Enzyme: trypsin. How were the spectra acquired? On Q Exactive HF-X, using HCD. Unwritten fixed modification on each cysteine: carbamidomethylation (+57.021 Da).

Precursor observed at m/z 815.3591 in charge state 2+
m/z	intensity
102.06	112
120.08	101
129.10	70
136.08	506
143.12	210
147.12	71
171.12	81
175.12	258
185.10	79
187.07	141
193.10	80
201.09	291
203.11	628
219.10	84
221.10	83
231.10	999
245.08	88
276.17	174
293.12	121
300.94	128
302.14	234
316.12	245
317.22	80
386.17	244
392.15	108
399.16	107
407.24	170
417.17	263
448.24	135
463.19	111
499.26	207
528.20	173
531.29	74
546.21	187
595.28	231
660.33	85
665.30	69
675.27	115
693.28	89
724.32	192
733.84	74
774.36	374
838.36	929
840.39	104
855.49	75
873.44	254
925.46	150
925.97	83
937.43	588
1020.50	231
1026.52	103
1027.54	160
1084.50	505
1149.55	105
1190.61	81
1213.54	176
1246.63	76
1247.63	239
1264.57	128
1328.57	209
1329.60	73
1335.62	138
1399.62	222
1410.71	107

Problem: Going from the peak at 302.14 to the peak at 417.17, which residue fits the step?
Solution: Peak-to-peak difference 115.03; matches aspartate (D), residue mass 115.03.

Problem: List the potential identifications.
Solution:
  TEADEFVNEM[+15.9949]CIR | high, 99%

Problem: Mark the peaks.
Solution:
- y1, 175.12
- y3, 448.24
- y4, 595.28
- y5, 724.32
- y6, 838.36
- y7, 937.43
- y8, 1084.50
- y9, 1213.54
- y10, 1328.57
- y11, 1399.62
- b2, 231.10
- b3, 302.14
- b4, 417.17
- b5, 546.21
- b6, 693.28
- y5-CH4SO, 660.33
- y6-CH4SO, 774.36
- y7-CH4SO, 873.44
- y8-CH4SO, 1020.50
- y9-CH4SO, 1149.55
- y10-CH4SO, 1264.57
- y11-CH4SO, 1335.62
- b4-H2O, 399.16
- b5-H2O, 528.20
- b6-H2O, 675.27
- a2, 203.11
- internal AD, 187.07
- internal EA, 201.09
- internal DE, 245.08
- internal EAD, 316.12
- internal DEF, 392.15
- internal ADEF, 463.19
- immonium E, 102.06
- immonium F, 120.08

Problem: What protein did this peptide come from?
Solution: Pur operon repressor (purR, A0AAW9K063, Carnobacterium maltaromaticum), residues 78 to 90.

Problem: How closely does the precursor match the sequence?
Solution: With a calculated m/z of 815.3478, the error comes to +13.9 ppm.